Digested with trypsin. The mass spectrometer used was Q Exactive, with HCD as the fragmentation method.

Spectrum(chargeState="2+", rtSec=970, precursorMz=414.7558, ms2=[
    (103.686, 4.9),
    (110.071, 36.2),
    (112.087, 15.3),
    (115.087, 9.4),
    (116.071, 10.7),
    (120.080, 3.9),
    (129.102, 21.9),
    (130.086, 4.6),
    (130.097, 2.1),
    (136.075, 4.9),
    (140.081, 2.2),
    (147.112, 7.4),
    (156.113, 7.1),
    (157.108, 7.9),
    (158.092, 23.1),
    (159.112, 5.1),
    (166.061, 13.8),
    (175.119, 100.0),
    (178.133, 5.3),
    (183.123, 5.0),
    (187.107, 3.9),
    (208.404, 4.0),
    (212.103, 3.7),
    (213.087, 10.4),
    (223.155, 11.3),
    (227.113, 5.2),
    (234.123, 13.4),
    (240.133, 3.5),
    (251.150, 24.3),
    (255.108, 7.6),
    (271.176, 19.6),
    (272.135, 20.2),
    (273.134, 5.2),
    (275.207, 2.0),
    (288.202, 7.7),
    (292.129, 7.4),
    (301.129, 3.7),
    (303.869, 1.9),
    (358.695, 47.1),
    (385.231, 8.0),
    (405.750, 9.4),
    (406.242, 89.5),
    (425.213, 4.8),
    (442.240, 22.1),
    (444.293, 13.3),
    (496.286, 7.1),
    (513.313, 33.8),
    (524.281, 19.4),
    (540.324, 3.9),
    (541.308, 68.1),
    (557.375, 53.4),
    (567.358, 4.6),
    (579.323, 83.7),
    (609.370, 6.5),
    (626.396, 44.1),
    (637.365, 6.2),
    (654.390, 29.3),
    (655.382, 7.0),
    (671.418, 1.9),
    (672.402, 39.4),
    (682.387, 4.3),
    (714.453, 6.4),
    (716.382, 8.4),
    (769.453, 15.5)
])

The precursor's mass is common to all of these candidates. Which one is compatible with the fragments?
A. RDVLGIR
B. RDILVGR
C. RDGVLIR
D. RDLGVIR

Option D. For the b and y ions, the match counts are 7 for A, 6 for B, 7 for C and 9 for D.

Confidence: firm
Marked peaks: 175.12 is y1, 288.20 is y2, 444.29 is y4, 557.38 is y5, 672.40 is y6, 272.14 is b2, 442.24 is b4, 541.31 is b5, 654.39 is b6, 157.11 is y1-H2O, 158.09 is y1-NH3, 271.18 is y2-NH3, 655.38 is y6-NH3, 255.11 is b2-NH3, 425.21 is b4-NH3, 524.28 is b5-NH3, 637.37 is b6-NH3, 513.31 is a5, 626.40 is a6, 405.75 is p-H2O 2+, 406.24 is p-NH3 2+, 112.09 is Imm-R-NH3